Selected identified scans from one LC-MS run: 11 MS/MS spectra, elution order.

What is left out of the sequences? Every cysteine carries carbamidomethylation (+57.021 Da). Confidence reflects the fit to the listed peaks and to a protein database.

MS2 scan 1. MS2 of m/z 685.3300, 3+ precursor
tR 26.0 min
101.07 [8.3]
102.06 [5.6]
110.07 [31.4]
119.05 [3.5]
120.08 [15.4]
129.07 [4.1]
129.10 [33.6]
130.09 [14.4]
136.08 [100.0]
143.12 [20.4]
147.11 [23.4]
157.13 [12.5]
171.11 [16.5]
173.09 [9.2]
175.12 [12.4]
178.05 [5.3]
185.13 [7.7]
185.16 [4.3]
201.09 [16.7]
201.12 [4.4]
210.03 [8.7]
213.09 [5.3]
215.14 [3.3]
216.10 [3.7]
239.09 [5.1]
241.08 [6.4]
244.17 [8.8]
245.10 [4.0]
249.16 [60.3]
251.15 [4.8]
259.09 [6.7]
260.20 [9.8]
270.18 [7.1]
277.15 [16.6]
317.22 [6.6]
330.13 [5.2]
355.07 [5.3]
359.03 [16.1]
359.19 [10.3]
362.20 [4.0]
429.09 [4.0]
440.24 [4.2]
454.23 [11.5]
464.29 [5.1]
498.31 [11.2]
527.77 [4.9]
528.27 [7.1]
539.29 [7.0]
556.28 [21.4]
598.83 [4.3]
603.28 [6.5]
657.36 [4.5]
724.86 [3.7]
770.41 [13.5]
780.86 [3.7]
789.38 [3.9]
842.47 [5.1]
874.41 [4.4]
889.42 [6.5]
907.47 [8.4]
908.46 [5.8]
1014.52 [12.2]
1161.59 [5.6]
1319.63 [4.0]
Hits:
1. YLAEEEGTFGDKTDTHLK (confidence 99%)
Modifications: none
Monoisotopic mass: 2052.9640 Da
Share of listed intensity explained: 61%
Backbone bonds with an ion: 10 of 17
Marked peaks: imm Y at 136.08, a2 at 249.16, y1-H2O at 129.10, imm H at 110.07, y1 at 147.11, int. AE at 201.09, b2 at 277.15, imm F at 120.08, y1-NH3 at 130.09, int. LA-CO at 157.13, y9 at 1014.52, y4 at 498.31, y2 at 260.20, int. AE-CO at 173.09, int. LA at 185.13, int. EE at 259.09, y16++ at 889.42, int. EE-H2O at 241.08, imm E at 102.06, y10 at 1161.59, int. AEE at 330.13, y7 at 842.47, int. HL at 251.15, y12 at 1319.63, y14++ at 789.38, y14-NH3++ at 780.86, y13++ at 724.86

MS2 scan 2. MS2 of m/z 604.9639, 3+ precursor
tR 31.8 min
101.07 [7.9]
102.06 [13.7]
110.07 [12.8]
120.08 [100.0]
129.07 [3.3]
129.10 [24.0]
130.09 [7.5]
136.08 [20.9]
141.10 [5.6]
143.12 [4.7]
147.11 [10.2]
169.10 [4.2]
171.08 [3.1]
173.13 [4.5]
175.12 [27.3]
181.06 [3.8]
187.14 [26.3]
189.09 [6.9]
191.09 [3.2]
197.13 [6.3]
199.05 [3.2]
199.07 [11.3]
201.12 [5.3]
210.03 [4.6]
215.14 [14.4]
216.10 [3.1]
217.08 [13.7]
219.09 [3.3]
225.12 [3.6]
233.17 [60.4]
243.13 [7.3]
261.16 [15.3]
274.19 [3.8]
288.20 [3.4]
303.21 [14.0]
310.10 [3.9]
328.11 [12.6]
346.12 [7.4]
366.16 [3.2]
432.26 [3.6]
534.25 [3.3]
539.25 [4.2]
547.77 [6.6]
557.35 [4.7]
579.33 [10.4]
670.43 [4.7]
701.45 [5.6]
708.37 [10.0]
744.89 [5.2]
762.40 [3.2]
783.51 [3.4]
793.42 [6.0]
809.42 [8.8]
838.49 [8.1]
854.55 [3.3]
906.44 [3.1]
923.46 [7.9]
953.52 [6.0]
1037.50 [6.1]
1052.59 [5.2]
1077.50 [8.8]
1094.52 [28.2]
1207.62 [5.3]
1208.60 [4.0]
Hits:
1. FLESEIGNNTEFEKR (confidence 99%)
Modifications: none
Monoisotopic mass: 1811.8690 Da
Share of listed intensity explained: 63%
Backbone bonds with an ion: 11 of 14
Marked peaks: imm F at 120.08, a2 at 233.17, y9 at 1094.52, y1 at 175.12, b2 at 261.16, int. LE-CO at 215.14, y2 at 303.21, imm E at 102.06, int. ES at 217.08, int. ESE-H2O at 328.11, int. ES-H2O at 199.07, y4 at 579.33, y5 at 708.37, y6 at 809.42, y9-NH3 at 1077.50, y7 at 923.46, int. ESE at 346.12, int. LE at 243.13, int. ES-CO at 189.09, y9++ at 547.77, y8 at 1037.50, y10 at 1207.62, y9-NH3++ at 539.25, y3 at 432.26, int. LE-H2O at 225.12, int. NT at 216.10, y7-NH3 at 906.44

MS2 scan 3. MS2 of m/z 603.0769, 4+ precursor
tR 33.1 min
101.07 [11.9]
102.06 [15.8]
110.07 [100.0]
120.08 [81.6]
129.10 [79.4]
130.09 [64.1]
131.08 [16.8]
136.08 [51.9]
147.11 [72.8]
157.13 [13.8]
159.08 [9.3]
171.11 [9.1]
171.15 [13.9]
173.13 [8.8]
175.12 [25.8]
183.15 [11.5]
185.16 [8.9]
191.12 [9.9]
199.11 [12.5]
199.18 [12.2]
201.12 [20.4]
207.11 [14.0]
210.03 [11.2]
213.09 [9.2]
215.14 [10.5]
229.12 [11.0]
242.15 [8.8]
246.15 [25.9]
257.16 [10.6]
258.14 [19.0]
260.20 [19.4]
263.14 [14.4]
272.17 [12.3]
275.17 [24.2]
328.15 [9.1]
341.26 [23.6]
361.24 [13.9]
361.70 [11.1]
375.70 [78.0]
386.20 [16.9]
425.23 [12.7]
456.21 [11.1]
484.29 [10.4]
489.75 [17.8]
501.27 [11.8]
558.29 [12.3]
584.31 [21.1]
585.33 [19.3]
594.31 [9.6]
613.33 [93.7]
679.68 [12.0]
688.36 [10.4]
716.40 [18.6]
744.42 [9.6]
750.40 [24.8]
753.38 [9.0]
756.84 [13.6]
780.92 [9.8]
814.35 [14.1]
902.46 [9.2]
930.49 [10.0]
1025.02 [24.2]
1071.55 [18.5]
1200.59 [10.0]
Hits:
1. REVVEHVEPLRPYESLDTLK (confidence 90%)
Modifications: none
Monoisotopic mass: 2408.2700 Da
Share of listed intensity explained: 56%
Backbone bonds with an ion: 8 of 19
Marked peaks: imm H at 110.07, b5 at 613.33, y1-H2O at 129.10, b6++ at 375.70, y1 at 147.11, y1-NH3 at 130.09, imm Y at 136.08, b6 at 750.40, b17++ at 1025.02, int. SL at 201.12, y2 at 260.20, a5 at 585.33, y12++ at 716.40, b8++ at 489.75, imm E at 102.06, y3 at 361.24, b7++ at 425.23, int. EV at 229.12, int. TL at 215.14, b4 at 484.29, y13++ at 780.92, b15-NH3++ at 902.46, int. SL-CO at 173.13

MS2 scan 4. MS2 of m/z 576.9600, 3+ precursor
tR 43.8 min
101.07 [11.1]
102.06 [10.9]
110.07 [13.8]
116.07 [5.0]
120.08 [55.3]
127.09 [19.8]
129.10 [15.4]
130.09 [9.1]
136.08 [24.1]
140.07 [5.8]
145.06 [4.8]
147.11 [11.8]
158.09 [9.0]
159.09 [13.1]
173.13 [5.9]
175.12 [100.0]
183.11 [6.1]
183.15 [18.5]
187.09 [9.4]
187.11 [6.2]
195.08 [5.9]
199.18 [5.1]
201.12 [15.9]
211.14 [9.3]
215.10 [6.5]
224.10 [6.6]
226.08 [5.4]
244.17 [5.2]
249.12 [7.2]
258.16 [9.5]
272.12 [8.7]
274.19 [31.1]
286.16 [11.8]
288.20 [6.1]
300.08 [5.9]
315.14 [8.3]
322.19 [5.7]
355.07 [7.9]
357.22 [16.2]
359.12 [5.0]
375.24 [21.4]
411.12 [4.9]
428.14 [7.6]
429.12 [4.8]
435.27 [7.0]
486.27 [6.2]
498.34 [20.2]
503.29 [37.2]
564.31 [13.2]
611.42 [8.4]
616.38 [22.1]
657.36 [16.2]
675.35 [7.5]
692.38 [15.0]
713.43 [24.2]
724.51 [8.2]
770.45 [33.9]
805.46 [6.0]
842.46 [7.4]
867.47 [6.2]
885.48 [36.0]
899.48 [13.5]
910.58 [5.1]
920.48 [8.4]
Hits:
1. VWQDDSIN[+0.9840]GPLQSLR (confidence 90%)
Modifications: deamidation on N8
Monoisotopic mass: 1727.8479 Da
Share of listed intensity explained: 49%
Backbone bonds with an ion: 9 of 14
Marked peaks: y1 at 175.12, y4 at 503.29, y8 at 885.48, y7 at 770.45, y6 at 713.43, y5 at 616.38, y3 at 375.24, int. PL-CO at 183.15, y6++ at 357.22, int. SI at 201.12, imm W at 159.09, b2 at 286.16, imm Q at 101.07, a2 at 258.16, int. PL at 211.14, y1-NH3 at 158.09, int. WQ at 315.14, y4-NH3 at 486.27, y8-H2O at 867.47, y2 at 288.20, int. SI-H2O at 183.11, int. SI-CO at 173.13, int. QDD at 359.12

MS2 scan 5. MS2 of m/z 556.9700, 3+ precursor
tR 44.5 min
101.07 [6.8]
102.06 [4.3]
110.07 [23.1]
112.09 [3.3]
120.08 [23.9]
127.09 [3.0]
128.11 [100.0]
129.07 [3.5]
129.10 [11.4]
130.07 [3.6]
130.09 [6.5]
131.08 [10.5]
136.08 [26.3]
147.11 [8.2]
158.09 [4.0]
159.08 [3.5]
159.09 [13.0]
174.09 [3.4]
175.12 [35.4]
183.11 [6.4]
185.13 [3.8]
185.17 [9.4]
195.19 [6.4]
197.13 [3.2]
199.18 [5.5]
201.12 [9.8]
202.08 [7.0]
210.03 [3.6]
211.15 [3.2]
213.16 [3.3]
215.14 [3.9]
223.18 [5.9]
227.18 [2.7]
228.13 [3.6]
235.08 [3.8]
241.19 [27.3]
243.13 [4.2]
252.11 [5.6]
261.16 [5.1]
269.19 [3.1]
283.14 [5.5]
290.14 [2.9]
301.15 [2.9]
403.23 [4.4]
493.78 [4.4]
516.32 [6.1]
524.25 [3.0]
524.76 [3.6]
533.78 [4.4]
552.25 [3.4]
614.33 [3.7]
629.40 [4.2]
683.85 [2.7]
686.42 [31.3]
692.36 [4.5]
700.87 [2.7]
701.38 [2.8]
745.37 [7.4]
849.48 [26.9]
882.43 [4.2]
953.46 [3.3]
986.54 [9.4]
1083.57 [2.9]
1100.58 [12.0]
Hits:
1. [+42.0106]-LINSVNHYGLLIDR (confidence 90%)
Modifications: acetylation on the N-terminus
Monoisotopic mass: 1667.8995 Da
Share of listed intensity explained: 64%
Backbone bonds with an ion: 10 of 13
Marked peaks: a1 at 128.11, y1 at 175.12, y6 at 686.42, a2 at 241.19, y7 at 849.48, imm Y at 136.08, imm H at 110.07, y9 at 1100.58, y8 at 986.54, int. NS at 202.08, y4 at 516.32, int. NH at 252.11, int. LL-CO at 199.18, int. NSV-H2O at 283.14, y12-NH3++ at 692.36, y8++ at 493.78, y3 at 403.23, y5 at 629.40, y1-NH3 at 158.09, int. IN at 228.13, int. NS-CO at 174.09, imm R-NH3 at 112.09, b2 at 269.19, y2 at 290.14, y9-NH3 at 1083.57, int. NSV at 301.15, y12++ M+1 at 701.38, y12++ at 700.87, int. LL at 227.18

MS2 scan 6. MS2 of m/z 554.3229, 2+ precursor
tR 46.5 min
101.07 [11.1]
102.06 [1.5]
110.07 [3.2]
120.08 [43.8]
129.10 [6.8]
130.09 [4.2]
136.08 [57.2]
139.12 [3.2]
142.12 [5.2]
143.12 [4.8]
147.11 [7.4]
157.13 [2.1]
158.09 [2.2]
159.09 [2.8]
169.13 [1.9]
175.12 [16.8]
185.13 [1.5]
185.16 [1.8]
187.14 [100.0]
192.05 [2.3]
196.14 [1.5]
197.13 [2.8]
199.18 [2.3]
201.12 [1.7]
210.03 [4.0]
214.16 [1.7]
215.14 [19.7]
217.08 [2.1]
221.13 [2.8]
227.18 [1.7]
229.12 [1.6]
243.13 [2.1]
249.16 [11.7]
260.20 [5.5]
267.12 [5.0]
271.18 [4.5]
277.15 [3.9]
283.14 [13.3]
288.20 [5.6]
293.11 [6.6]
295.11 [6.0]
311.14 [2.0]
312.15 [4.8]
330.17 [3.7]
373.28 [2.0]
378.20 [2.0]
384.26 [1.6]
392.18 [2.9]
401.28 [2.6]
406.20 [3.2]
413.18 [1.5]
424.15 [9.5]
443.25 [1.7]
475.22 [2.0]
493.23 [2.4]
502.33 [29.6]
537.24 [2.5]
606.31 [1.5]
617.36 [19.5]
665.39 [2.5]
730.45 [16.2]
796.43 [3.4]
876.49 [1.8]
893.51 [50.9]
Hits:
1. TIYLN[+0.9840]TLLR (confidence 99%)
Modifications: deamidation on N5
Monoisotopic mass: 1106.6336 Da
Share of listed intensity explained: 67%
Backbone bonds with an ion: 7 of 8
Marked peaks: a2 at 187.14, imm Y at 136.08, y7 at 893.51, y4 at 502.33, b2 at 215.14, y5 at 617.36, y1 at 175.12, y6 at 730.45, int. IY-CO at 249.16, y2 at 288.20, int. LN[+0.9840]T-H2O at 312.15, y2-NH3 at 271.18, int. IY at 277.15, int. LN[+0.9840]T at 330.17, int. YLN[+0.9840] at 392.18, b2-H2O at 197.13, y3 at 401.28, int. YLN[+0.9840]T at 493.23, int. LL-CO at 199.18, y1-NH3 at 158.09, int. N[+0.9840]T at 217.08, b3 at 378.20, y7-NH3 at 876.49, int. LN[+0.9840]-CO at 201.12, int. LL at 227.18, int. LN[+0.9840]TL at 443.25, y3-NH3 at 384.26, int. LN[+0.9840] at 229.12, b5 at 606.31

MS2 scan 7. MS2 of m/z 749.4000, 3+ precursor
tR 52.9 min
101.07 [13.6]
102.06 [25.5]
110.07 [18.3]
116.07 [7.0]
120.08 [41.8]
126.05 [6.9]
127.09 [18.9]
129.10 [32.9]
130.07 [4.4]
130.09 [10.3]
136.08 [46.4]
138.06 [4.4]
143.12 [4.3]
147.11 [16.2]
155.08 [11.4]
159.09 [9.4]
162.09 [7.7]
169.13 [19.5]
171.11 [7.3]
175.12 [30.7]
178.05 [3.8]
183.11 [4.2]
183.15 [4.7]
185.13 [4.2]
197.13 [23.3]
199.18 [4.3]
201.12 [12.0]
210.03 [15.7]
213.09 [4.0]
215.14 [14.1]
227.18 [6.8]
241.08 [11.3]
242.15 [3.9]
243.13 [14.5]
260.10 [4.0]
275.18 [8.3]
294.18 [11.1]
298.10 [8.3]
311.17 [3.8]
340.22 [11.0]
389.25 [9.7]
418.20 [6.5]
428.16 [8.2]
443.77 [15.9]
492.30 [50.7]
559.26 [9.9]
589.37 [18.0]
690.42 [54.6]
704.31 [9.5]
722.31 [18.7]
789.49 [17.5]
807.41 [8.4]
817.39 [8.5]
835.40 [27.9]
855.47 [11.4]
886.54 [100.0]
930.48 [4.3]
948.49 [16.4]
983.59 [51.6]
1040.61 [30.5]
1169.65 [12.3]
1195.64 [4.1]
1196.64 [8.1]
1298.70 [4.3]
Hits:
1. [+42.0106]-KCDLYLLEEGPPVTTVLTR (confidence 99%)
Modifications: acetylation on the N-terminus
Monoisotopic mass: 2245.1664 Da
Share of listed intensity explained: 73%
Backbone bonds with an ion: 14 of 18
Marked peaks: y8 at 886.54, y6 at 690.42, y9 at 983.59, y9++ at 492.30, imm Y at 136.08, y1 at 175.12, y10 at 1040.61, b6 at 835.40, imm E at 102.06, int. PV at 197.13, int. PV-CO at 169.13, int. GP-CO at 127.09, b5 at 722.31, y5 at 589.37, y7 at 789.49, b7 at 948.49, y8++ at 443.77, int. LE at 243.13, int. LT at 215.14, y11 at 1169.65, int. VT at 201.12, int. GP at 155.08, int. PPV at 294.18, b4 at 559.26, y3 at 389.25, b5-H2O at 704.31, b6-H2O at 817.39, a6 at 807.41, b3-H2O at 428.16, b1 at 171.11, int. LL at 227.18, b6++ at 418.20, int. LL-CO at 199.18, y12 at 1298.70, b7-H2O at 930.48, a1 at 143.12, int. VT-H2O at 183.11

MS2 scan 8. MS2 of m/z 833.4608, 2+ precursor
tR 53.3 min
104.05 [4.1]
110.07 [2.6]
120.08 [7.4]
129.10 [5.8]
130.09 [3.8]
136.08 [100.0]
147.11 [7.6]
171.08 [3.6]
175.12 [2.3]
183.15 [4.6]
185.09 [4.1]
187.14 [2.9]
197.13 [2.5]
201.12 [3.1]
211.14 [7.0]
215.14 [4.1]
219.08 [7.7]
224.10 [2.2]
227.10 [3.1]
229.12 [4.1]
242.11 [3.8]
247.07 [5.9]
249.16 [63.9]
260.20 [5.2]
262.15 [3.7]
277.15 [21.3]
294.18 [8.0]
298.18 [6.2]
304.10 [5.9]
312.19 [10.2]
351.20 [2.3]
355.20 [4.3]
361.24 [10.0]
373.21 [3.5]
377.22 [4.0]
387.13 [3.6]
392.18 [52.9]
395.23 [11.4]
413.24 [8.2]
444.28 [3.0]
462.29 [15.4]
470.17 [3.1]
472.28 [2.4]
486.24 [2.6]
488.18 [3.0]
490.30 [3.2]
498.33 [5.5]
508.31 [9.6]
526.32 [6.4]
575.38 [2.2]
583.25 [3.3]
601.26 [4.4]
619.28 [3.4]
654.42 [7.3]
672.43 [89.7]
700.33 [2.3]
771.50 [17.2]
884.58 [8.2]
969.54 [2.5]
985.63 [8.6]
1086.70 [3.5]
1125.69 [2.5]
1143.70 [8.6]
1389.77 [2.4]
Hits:
1. YLDMGTTLVPLTTLK (confidence 99%)
Modifications: none
Monoisotopic mass: 1664.9059 Da
Share of listed intensity explained: 82%
Backbone bonds with an ion: 12 of 14
Marked peaks: imm Y at 136.08, y6 at 672.43, a2 at 249.16, b3 at 392.18, b2 at 277.15, y7 at 771.50, y4 at 462.29, int. PLT at 312.19, y3 at 361.24, y11 at 1143.70, y9 at 985.63, int. PLTT at 413.24, y8 at 884.58, int. PLT-H2O at 294.18, int. DM-CO at 219.08, y1 at 147.11, y6-H2O at 654.42, int. PL at 211.14, int. PLTTL at 526.32, int. DM at 247.07, int. DMG at 304.10, y1-H2O at 129.10, y2 at 260.20, int. PL-CO at 183.15, imm M at 104.05, int. TL at 215.14, int. LD at 229.12, y1-NH3 at 130.09, int. GTTL at 373.21, int. LD-CO at 201.12, y4-H2O at 444.28, int. TL-CO at 187.14, y11-H2O at 1125.69, int. VP at 197.13, y13 at 1389.77, y5 at 575.38

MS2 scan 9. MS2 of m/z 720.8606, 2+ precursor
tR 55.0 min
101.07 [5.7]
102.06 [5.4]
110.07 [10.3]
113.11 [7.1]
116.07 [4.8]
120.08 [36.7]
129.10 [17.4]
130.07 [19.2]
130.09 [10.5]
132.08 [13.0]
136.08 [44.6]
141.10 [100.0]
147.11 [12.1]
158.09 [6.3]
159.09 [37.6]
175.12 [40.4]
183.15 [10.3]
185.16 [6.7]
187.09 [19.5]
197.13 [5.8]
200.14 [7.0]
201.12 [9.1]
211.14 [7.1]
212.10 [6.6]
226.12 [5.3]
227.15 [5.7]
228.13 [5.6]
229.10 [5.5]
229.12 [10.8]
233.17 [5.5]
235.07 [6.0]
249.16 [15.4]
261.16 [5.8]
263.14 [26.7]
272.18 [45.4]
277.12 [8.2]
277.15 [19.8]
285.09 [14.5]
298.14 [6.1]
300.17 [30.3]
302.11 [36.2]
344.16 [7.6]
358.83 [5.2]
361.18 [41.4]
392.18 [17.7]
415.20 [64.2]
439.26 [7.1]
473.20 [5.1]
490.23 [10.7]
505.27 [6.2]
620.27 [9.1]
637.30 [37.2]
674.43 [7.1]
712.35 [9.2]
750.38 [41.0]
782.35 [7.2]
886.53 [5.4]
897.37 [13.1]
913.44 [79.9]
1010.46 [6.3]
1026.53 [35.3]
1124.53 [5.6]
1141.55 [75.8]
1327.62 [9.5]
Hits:
1. IWDIYIFEGER (confidence 99%)
Modifications: none
Monoisotopic mass: 1439.7085 Da
Share of listed intensity explained: 68%
Backbone bonds with an ion: 9 of 10
Marked peaks: y7 at 913.44, y9 at 1141.55, b3 at 415.20, a2 at 272.18, imm Y at 136.08, y3 at 361.18, y6 at 750.38, y1 at 175.12, imm W at 159.09, y5 at 637.30, imm F at 120.08, int. WD at 302.11, y8 at 1026.53, b2 at 300.17, int. IY at 277.15, int. DIY at 392.18, int. IY-CO at 249.16, int. DI at 229.12, y4 at 490.23, y10 at 1327.62, prec-NH3++ at 712.35, int. DI-CO at 201.12, y5-NH3 at 620.27, int. FE at 277.12, y3-NH3 at 344.16, y1-NH3 at 158.09, int. DIYI at 505.27, int. IF at 261.16, y9-NH3 at 1124.53, int. IF-CO at 233.17, imm E at 102.06, y4-NH3 at 473.20

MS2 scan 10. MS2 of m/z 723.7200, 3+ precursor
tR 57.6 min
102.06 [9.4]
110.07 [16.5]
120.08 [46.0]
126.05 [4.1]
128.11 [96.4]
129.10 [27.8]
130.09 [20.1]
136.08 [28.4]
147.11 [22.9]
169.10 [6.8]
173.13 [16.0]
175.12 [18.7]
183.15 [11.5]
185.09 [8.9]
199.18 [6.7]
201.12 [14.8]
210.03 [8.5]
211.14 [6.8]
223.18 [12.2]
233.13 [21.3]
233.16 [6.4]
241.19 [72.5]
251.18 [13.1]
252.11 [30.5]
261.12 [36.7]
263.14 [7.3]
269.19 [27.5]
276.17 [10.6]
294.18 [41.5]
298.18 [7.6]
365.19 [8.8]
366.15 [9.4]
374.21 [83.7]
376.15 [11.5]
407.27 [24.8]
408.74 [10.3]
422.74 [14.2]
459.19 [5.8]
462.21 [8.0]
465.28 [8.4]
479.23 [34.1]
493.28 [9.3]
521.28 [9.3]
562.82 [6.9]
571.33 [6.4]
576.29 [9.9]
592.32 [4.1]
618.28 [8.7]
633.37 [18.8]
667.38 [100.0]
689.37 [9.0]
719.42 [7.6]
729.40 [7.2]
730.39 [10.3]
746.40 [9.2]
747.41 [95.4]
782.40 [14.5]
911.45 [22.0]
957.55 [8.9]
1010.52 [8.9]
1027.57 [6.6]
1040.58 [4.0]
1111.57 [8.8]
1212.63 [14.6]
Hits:
1. [+42.0106]-LILNHNPLTTVEDPYLFK (confidence 90%)
Modifications: acetylation on the N-terminus
Monoisotopic mass: 2168.1518 Da
Share of listed intensity explained: 86%
Backbone bonds with an ion: 13 of 17
Marked peaks: y5 at 667.38, a1 at 128.11, b6 at 747.41, b6++ at 374.21, a2 at 241.19, imm F at 120.08, y2 at 294.18, int. PY at 261.12, int. LNHN at 479.23, int. NH at 252.11, imm Y at 136.08, y1-H2O at 129.10, b2 at 269.19, y3 at 407.27, y1 at 147.11, y7 at 911.45, int. PY-CO at 233.13, y1-NH3 at 130.09, b5 at 633.37, imm H at 110.07, int. TV-CO at 173.13, int. TV at 201.12, y10 at 1212.63, y6 at 782.40, b7++ at 422.74, b2-H2O at 251.18, int. DPY at 376.15, int. PL-CO at 183.15, y2-H2O at 276.17, b6-NH3 at 730.39, int. NHN at 366.15, imm E at 102.06, int. PYLF at 521.28, b8 at 957.55, y8 at 1010.52, y9 at 1111.57, int. LNH at 365.19, a6 at 719.42, b6-H2O at 729.40, int. PL at 211.14, b10-H2O++ at 571.33, b9-H2O at 1040.58

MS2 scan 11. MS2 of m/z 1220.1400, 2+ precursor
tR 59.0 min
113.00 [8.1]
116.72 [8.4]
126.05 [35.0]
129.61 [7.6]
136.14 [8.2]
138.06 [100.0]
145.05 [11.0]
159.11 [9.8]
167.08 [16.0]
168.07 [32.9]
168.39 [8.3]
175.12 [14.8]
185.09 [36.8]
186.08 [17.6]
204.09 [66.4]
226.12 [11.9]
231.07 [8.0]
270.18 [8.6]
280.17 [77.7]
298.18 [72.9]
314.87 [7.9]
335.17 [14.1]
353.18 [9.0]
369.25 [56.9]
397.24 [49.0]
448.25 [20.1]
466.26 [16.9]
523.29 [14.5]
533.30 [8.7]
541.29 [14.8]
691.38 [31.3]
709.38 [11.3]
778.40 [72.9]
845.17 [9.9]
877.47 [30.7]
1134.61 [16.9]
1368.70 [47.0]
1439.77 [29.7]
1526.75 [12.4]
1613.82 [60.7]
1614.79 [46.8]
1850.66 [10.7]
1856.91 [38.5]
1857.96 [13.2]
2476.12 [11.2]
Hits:
1. SVPSLVGSVSSAFSSGLVSGTSSALR (confidence 90%)
Modifications: none
Monoisotopic mass: 2438.2653 Da
Share of listed intensity explained: 51%
Backbone bonds with an ion: 10 of 25
Marked peaks: int. PSL-H2O at 280.17, int. PSL at 298.18, y8 at 778.40, y17 at 1613.82, int. VPSL at 397.24, y14 at 1368.70, y20 at 1856.91, y7 at 691.38, y9 at 877.47, y15 at 1439.77, b5-H2O at 466.26, y12 at 1134.61, int. PSLVGS at 541.29, y1 at 175.12, b8-H2O at 709.38, a2 at 159.11, b4-H2O at 353.18, y5 at 533.30, int. LVG at 270.18

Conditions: Sample organism: Homo sapiens. Experimental condition: material: ejaculated spermatozoa. Cleaved with trypsin. Frag. method: HCD.